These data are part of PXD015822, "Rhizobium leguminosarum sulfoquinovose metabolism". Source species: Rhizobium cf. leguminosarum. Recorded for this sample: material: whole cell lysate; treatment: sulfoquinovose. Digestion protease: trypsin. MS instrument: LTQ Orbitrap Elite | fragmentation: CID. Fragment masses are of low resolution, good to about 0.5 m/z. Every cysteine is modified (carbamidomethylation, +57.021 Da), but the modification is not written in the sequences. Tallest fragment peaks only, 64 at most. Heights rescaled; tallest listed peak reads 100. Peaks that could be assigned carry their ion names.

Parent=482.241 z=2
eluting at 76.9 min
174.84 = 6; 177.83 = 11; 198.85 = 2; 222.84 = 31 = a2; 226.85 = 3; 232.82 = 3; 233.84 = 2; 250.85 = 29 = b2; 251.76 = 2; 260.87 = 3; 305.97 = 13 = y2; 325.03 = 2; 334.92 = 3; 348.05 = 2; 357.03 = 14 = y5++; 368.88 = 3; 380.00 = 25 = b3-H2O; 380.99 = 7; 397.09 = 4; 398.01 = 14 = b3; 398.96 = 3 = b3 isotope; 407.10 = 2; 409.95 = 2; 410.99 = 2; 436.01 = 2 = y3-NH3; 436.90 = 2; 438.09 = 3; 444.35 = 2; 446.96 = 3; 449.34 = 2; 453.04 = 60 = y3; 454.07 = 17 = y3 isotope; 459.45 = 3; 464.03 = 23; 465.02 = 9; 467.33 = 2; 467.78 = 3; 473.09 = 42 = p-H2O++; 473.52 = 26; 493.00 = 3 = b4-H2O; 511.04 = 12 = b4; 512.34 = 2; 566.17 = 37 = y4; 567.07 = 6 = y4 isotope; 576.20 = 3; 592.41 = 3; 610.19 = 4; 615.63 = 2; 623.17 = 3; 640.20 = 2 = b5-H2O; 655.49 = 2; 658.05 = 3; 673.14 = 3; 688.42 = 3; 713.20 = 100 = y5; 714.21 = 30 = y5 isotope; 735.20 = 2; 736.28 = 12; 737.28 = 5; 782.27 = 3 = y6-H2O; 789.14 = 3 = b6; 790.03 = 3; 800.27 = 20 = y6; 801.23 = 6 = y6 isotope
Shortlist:
  YSFLFMR (confidence 99%)
PTMs: none
Chemical formula: C47H66N10O10S
Calculated monoisotopic mass: 962.4684 Da
Matched intensity: 71%